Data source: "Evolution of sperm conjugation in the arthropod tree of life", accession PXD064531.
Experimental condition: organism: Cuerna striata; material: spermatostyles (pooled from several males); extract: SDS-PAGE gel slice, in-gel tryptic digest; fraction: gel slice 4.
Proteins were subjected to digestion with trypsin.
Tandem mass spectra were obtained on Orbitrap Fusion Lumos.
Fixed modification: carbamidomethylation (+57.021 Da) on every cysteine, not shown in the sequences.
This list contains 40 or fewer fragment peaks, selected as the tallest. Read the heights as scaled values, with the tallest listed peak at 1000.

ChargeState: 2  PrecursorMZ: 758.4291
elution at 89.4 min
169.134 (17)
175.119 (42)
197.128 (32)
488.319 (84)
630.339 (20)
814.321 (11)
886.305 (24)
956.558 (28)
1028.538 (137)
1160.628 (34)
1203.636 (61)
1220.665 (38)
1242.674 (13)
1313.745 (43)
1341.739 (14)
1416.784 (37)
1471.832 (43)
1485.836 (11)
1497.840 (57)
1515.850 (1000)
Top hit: VPVPNVSVVDLTVR with a sodium ion in place of a proton (+21.982 Da) (unlocalised), probability 0.40 or none of these, probability 0.60
Observed mass: 1514.844 Da
Marked peaks:
mz,ion
1515.850,parent
1028.538,b10
488.319,y4
1203.636,y11-NH3
1313.745,a13
175.119,y1
1220.665,y11
1416.784,y13
197.128,b2
169.134,a2
1341.739,b13
1242.674,b12